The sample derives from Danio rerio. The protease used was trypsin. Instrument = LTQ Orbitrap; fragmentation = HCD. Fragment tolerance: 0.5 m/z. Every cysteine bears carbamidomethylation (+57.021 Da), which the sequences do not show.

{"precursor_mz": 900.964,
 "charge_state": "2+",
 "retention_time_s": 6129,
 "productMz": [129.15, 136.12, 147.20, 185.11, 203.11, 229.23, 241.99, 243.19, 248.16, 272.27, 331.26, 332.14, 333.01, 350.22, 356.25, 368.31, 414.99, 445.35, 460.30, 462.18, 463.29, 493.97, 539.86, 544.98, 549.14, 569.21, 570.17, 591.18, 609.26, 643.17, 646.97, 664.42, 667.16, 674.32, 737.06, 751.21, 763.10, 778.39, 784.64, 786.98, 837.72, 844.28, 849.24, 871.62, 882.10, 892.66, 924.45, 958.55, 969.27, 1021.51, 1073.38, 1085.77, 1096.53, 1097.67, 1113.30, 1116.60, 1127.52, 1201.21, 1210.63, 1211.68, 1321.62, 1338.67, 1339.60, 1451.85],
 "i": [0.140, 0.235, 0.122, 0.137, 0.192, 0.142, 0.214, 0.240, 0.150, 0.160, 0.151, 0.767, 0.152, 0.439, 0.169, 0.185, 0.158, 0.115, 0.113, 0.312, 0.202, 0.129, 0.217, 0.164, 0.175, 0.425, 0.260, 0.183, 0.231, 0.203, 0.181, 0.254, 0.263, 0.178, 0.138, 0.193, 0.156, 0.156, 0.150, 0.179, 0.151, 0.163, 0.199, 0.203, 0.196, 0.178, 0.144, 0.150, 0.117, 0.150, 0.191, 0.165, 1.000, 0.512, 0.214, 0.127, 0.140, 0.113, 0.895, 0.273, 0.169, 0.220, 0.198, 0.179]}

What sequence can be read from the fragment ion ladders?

The precursor ion (m/z 900.964, charge 2+) has a neutral mass of 1799.913 Da.

y series (read from the C-terminus; start 19.018, water plus a proton):
y1 147.20: +128.18 = K/Q
y2 248.16: +100.96 = T
y4 462.18: +214.02 = perhaps D + V, or L/I + T (order unknown)
y5 609.26: +147.08 = F
y(n) 1096.53: +487.27 = a gap, not read here
y(n) 1210.63: +114.10 = N
y(n) 1338.67: +128.04 = K/Q
y(n) 1451.85: +113.18 = L/I
Delta (MH+ - last y): 349.07 = perhaps W + Y (order unknown)

Here is the b series, read from the N-terminus and starting from a proton (1.007):
b2 203.11: +202.10 = perhaps A + M, or D + S, or T + T (order unknown)
b3 350.22: +147.11 = F
b4 463.29: +113.07 = L/I
b5 591.18: +127.89 = K/Q

So far the sequence reads (202.10 Da)FL(K/Q)N(487.27 Da)F(214.02 Da)T(K/Q), with masses in place of the unread parts. L = Leu or Ile.

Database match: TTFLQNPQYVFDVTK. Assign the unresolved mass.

The gap of 202.10 is TT, calculated 202.095.
The gap of 487.27 is PQYV, calculated 487.243.
The gap of 214.02 is DV, calculated 214.095.
Its calculated mass is 1799.909 Da, and the precursor gives 1799.913.

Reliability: 99%
Ions assigned: y1-H2O = 129.15, imm. Y = 136.12, y1 = 147.20, b2-H2O = 185.11, b2 = 203.11, y2 = 248.16, b3-H2O = 332.14, b3 = 350.22, y4 = 462.18, b4 = 463.29, b5 = 591.18, y5 = 609.26, y9 = 1096.53, y9 iso1 = 1097.67, y10 = 1210.63, y10 iso1 = 1211.68, b11-H2O or y11-NH3 = 1321.62, y11 = 1338.67, y12 = 1451.85